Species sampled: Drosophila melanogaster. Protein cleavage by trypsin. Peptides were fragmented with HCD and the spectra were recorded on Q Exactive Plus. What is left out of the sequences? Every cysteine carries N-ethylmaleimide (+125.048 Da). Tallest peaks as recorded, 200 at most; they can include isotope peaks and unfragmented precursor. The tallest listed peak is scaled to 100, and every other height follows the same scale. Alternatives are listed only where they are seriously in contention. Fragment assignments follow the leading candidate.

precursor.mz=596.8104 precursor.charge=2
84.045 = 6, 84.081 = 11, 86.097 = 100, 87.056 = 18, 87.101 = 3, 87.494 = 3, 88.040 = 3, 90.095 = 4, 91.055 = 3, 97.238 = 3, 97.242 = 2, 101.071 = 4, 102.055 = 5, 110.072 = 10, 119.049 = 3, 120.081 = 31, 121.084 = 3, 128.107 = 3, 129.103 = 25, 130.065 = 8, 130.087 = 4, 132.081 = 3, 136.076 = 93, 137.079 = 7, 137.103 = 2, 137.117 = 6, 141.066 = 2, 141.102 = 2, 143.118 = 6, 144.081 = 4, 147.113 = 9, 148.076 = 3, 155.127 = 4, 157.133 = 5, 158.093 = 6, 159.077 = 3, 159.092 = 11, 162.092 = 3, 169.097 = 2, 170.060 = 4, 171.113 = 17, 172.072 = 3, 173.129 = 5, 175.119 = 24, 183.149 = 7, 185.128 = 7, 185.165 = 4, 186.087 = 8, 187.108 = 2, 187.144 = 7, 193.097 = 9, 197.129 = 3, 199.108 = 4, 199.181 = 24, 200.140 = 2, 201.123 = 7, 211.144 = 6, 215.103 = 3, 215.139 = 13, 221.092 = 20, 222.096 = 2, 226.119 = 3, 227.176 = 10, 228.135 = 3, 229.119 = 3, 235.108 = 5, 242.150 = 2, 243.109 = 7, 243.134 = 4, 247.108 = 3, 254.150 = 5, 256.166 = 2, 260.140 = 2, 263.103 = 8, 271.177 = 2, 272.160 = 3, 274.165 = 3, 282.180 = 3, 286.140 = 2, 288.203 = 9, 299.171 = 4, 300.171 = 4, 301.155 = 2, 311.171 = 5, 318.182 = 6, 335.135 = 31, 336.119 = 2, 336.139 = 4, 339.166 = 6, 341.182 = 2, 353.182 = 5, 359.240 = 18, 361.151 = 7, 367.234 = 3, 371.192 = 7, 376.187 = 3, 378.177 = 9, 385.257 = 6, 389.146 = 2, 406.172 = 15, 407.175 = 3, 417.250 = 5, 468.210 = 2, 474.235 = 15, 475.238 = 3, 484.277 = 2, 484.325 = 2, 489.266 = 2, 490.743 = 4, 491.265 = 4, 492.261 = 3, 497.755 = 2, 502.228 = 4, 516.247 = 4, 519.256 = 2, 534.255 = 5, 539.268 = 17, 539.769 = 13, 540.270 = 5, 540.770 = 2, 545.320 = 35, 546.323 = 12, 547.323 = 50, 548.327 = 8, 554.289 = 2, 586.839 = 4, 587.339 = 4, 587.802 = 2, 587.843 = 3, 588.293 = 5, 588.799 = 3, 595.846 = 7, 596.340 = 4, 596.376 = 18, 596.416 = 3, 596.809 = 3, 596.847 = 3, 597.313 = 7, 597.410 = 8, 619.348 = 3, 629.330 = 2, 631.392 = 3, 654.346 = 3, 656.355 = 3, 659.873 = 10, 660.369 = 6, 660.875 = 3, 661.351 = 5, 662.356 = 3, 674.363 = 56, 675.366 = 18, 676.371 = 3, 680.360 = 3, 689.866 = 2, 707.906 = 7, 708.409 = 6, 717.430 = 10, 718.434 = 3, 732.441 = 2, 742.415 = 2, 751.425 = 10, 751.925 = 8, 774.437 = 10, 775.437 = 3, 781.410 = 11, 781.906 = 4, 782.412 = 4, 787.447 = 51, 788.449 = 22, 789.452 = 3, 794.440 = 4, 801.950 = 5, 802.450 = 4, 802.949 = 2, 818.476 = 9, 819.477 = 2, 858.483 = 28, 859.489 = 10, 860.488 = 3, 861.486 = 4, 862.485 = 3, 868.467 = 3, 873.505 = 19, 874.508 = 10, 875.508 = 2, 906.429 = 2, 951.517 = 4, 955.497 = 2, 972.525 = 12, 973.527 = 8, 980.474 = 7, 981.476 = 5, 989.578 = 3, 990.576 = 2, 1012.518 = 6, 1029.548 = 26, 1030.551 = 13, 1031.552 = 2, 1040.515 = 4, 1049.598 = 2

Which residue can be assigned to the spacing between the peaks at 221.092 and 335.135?
The spacing of 114.043 matches asparagine (N), whose residue mass is 114.043.

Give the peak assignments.
175.119 y1 | 288.203 y2 | 359.240 y3 | 545.320 y4 | 674.363 y5 | 787.447 y6 | 858.483 y7 | 972.525 y8 | 1029.548 y9 | 221.092 b2 | 335.135 b3 | 406.172 b4 | 519.256 b5 | 158.093 y1-NH3 | 271.177 y2-NH3 | 656.355 y5-H2O | 955.497 y8-NH3 | 1012.518 y9-NH3 | 389.146 b4-NH3 | 502.228 b5-NH3 | 193.097 a2 | 378.177 a4 | 491.265 a5 | 587.802 precursor-H2O^2 | 588.293 precursor-NH3^2 | 596.809 precursor^2 | 157.133 internal AL-CO | 172.072 internal GN | 185.128 internal AL | 186.087 internal NA | 215.139 internal LE-CO | 243.109 internal GNA | 243.134 internal LE | 299.171 internal NAL | 84.045 imm. E-H2O | 86.097 imm. L/I | 87.056 imm. N | 102.055 imm. E | 136.076 imm. Y | 159.092 imm. W | 87.101 imm. L/I M+1 | 137.079 imm. Y M+1 | 222.096 b2 M+1 | 336.139 b3 M+1 | 407.175 b4 M+1 | 546.323 y4 M+1 | 588.799 precursor-NH3^2 M+1 | 675.366 y5 M+1 | 676.371 y5 M+2 | 788.449 y6 M+1 | 789.452 y6 M+2 | 859.489 y7 M+1 | 860.488 y7 M+2 | 973.527 y8 M+1 | 1030.551 y9 M+1 | 1031.552 y9 M+2

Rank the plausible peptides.
YGNALEWAIR
Probability correct: 99%
Runners-up: n/a

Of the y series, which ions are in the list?
y1, y2, y3, y4, y5, y6, y7, y8 and y9.

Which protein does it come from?
Nuclear pore complex protein Nup75 (Nup75, A1YK02), residues 487 to 496 (shared; other genes: 1).

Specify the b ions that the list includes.
b2, b3, b4 and b5.

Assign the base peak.
Ion imm. L/I is the peak at m/z 86.097: the immonium ion of leucine or isoleucine.